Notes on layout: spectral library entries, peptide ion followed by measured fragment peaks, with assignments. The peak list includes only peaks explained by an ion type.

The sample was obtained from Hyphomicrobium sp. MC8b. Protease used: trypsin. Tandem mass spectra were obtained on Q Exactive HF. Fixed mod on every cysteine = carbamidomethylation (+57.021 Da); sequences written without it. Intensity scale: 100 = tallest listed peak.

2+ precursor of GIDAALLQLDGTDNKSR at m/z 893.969
143.118 20 = a2
171.112 13 = b2
175.119 10 = y1
187.071 8 = internal-DA
199.180 4 = internal-LL-CO
227.176 3 = internal-LL
242.150 10 = internal-LQ
256.165 10 = internal-AAL
258.108 22 = internal-DAA
262.151 10 = y2
286.139 37 = b3
329.183 8 = a4
339.166 8 = b4-H2O
357.176 23 = b4
371.193 16 = internal-IDAA
390.246 2 = y3
400.219 27 = a5
410.204 4 = b5-H2O
428.213 70 = b5
470.260 3 = internal-LQLD
487.264 2 = y4-NH3
504.287 49 = y4
513.303 12 = a6
523.288 4 = b6-H2O
541.298 34 = b6
558.768 4 = y10-NH3++
619.310 4 = y5
623.817 4 = y11++
654.385 4 = b7
759.376 3 = y7-H2O
760.364 4 = y7-NH3
777.383 93 = y7
875.390 2 = y8-NH3
987.488 3 = y9-H2O
1005.495 66 = y9
1115.542 19 = y10-H2O
1116.536 46 = y10-NH3
1133.554 100 = y10
1228.614 3 = y11-H2O
1229.621 8 = y11-NH3
1246.639 88 = y11
1342.689 4 = y12-NH3
1359.725 37 = y12
1430.752 12 = y13
1616.825 3 = y15
Estimated confidence: 99%